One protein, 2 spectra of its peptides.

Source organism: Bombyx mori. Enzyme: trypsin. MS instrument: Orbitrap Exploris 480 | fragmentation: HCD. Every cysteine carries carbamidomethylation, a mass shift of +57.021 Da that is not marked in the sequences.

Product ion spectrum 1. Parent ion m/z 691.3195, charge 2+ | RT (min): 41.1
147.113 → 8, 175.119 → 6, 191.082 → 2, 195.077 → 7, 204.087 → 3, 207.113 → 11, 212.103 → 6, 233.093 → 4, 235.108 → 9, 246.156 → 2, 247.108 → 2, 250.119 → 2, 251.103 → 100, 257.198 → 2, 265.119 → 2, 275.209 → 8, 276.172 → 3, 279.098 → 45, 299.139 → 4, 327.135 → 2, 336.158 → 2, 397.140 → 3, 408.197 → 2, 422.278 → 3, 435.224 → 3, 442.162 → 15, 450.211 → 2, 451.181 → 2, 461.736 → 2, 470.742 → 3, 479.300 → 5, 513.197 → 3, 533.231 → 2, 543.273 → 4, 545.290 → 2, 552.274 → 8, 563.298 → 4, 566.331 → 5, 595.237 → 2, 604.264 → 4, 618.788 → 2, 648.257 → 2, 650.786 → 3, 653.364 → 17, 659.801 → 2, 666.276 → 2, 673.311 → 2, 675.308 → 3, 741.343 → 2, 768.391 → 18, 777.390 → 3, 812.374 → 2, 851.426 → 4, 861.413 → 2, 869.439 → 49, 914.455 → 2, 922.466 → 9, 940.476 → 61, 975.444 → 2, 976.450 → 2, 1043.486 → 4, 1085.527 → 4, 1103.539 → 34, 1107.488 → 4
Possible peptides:
* DYYATDSSGFKK | very strong
Assignments:
147.113: y1+
207.113: int. YA-CO
235.108: int. YA
251.103: a2+
257.198: y2-H2O+
275.209: y2+
276.172: int. FK
279.098: b2+
299.139: int. YY-CO
327.135: int. YY
336.158: int. YAT
422.278: y3+
435.224: y8++
442.162: b3+
451.181: int. YATD
461.736: y9-H2O++
470.742: y9++
479.300: y4+
513.197: b4+
543.273: y10-H2O++
552.274: y10++
566.331: y5+
653.364: y6+
768.391: y7+
851.426: y8-H2O+
869.439: y8+
922.466: y9-H2O+
940.476: y9+
1085.527: y10-H2O+
1103.539: y10+

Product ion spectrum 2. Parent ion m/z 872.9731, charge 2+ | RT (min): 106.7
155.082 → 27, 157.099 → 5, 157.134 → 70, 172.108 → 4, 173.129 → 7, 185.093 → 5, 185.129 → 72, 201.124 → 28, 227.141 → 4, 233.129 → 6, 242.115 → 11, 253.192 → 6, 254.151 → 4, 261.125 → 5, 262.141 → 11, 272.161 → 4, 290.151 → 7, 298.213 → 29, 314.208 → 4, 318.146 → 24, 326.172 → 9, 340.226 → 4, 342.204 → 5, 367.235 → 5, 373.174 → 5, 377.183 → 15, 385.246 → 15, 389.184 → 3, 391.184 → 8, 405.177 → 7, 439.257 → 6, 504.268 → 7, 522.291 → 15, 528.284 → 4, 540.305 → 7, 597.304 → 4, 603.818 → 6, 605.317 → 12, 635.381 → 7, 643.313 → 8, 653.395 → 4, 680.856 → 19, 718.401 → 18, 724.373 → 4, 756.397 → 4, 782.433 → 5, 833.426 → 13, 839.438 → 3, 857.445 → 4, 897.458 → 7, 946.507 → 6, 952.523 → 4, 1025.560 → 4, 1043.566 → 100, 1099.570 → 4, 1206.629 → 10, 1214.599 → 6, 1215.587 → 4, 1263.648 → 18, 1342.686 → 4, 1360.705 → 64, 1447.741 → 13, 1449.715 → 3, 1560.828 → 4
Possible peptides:
* AILSPGYPLDLTIEDK | very strong
Assignments:
155.082: int. PG
157.099: int. SP-CO
157.134: a2+
173.129: int. LS-CO
185.093: int. SP
185.129: b2+
201.124: int. LS
233.129: int. YP-CO
242.115: int. SPG
261.125: int. YP
262.141: y2+
298.213: b3+
314.208: int. ILS
318.146: int. PGY
326.172: int. PLD
342.204: int. LDL
367.235: b4-H2O+
373.174: y3-H2O+
385.246: b4+
391.184: y3+
405.177: int. SPGY
439.257: int. PLDL
504.268: y4+
522.291: y9++
528.284: int. PGYPL
540.305: int. PLDLT
603.818: y10++
605.317: y5+
643.313: int. PGYPLD
680.856: y12++
718.401: y6+
724.373: y13++
833.426: y7+
946.507: y8+
1025.560: y9-H2O+
1043.566: y9+
1206.629: y10+
1263.648: y11+
1342.686: y12-H2O+
1360.705: y12+
1447.741: y13+
1560.828: y14+

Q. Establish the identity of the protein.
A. Arylphorin subunit alpha (A0A8R2C8Y4).

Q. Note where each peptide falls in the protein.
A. AILSPGYPLDLTIEDK (629-644), DYYATDSSGFKK (713-724).

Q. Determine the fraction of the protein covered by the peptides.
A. 3%, that is 28 of 907 residues.